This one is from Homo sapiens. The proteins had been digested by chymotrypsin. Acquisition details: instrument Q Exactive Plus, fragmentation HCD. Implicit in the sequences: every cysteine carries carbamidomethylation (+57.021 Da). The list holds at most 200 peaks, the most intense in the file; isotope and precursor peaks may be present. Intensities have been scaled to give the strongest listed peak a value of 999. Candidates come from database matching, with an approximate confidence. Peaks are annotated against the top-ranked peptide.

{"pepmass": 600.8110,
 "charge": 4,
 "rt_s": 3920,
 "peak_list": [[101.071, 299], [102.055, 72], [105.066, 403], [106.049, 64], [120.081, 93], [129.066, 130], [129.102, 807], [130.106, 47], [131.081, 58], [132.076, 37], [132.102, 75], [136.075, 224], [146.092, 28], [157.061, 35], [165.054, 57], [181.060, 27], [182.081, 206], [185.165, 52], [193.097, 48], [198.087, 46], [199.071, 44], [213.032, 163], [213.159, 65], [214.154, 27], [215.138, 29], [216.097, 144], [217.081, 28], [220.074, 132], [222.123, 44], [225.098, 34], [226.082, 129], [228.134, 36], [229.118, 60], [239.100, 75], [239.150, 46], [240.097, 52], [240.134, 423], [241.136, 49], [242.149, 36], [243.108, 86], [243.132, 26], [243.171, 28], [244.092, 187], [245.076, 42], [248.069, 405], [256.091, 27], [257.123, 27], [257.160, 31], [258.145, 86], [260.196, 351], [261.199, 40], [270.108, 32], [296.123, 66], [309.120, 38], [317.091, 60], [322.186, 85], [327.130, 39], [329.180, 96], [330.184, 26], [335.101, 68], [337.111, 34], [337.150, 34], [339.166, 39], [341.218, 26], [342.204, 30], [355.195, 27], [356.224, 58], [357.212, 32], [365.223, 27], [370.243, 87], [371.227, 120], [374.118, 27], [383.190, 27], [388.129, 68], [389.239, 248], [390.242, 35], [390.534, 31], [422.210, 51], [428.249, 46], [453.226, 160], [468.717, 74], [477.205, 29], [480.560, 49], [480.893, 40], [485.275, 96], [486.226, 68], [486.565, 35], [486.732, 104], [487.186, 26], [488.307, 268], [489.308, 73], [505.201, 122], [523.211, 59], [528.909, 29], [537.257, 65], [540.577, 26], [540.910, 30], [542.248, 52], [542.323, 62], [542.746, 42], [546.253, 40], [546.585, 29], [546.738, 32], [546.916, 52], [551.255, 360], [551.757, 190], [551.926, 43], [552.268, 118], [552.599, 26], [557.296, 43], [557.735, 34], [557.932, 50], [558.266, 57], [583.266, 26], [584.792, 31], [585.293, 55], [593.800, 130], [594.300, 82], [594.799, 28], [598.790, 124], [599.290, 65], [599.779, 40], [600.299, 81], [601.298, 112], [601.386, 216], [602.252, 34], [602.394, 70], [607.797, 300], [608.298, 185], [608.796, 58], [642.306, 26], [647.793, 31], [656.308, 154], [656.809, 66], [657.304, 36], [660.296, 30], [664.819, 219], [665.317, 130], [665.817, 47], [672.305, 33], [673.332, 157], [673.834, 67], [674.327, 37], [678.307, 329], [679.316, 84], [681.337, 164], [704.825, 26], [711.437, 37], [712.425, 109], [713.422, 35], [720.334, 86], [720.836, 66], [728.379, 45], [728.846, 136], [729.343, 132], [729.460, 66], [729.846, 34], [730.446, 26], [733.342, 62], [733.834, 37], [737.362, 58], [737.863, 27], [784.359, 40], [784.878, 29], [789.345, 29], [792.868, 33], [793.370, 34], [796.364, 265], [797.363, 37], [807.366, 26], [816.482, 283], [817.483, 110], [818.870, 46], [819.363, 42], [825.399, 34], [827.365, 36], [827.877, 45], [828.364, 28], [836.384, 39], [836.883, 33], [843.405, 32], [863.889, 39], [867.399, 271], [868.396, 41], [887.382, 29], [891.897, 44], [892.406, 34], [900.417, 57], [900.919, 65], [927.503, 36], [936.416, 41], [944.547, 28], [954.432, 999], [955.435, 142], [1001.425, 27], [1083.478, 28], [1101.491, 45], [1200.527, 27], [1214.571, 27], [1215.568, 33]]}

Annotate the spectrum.
132.102 is y1 +L, 260.196 is y2 +K, 389.239 is y3 +E, 488.307 is y4 +V, 365.223 is y6^2 +QL, 816.482 is y7 +S, 944.547 is y8 +Q, 257.160 is b2 +KQ, 370.243 is b3 +L, 485.275 is b4 +D, 422.210 is b7^2 +DKD, 486.732 is b8^2 +E, 1101.491 is b9 +E, 551.255 is b9^2, 607.797 is b10^2 +I, 664.819 is b11^2 +N, 728.846 is b12^2 +Q, 792.868 is b13^2 +Q, 836.384 is b14^2 +S, 557.932 is b14^3, 900.417 is b15^2 +Q, 243.171 is y2-NH3, 371.227 is y3-H2O, 711.437 is y6-H2O, 712.425 is y6-NH3, 356.224 is y6-H2O^2, 927.503 is y8-NH3, 239.150 is b2-H2O, 240.134 is b2-NH3, 120.081 is b2-H2O^2, 583.266 is b5-NH3, 825.399 is b7-H2O, 542.248 is b9-H2O^2, 598.790 is b10-H2O^2, 656.308 is b11-NH3^2, 720.334 is b12-NH3^2, 784.359 is b13-NH3^2, 827.877 is b14-NH3^2, 891.897 is b15-NH3^2, 329.180 is int(SQL), 341.218 is int(QLV), 342.204 is int(LVE), 357.212 is int(VEK), 374.118 is int(DEE), 428.249 is int(SQLV), 101.071 is immonium Q, 102.055 is immonium E, 241.136 is b2-NH3 isotope, 261.199 is y2 isotope, 330.184 is int(SQL) isotope, 390.242 is y3 isotope, 489.308 is y4 isotope, 542.746 is b9-H2O^2 isotope, 551.757 is b9^2 isotope, 558.266 is b14^3 isotope, 599.290 is b10-H2O^2 isotope, 608.298 is b10^2 isotope, 608.796 is b10^2 2nd isotope, 656.809 is b11-NH3^2 isotope, 665.317 is b11^2 isotope, 665.817 is b11^2 2nd isotope, 713.422 is y6-NH3 isotope, 720.836 is b12-NH3^2 isotope, 729.343 is b12^2 isotope, 729.846 is b12^2 2nd isotope, 793.370 is b13^2 isotope, 817.483 is y7 isotope, 836.883 is b14^2 isotope, 892.406 is b15-NH3^2 isotope, 900.919 is b15^2 isotope

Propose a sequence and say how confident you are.
1) KQLDDKDEEINQQSQLVEKL - confident, 99%
Likely co-fragmented peptide: SCSADEVMRF (2+, m/z 601.25): 248.069 is b2, 322.186 is y2, 335.101 is b3, 453.226 is y3, 681.337 is y5, 796.364 is y6, 867.399 is y7, 954.432 is y8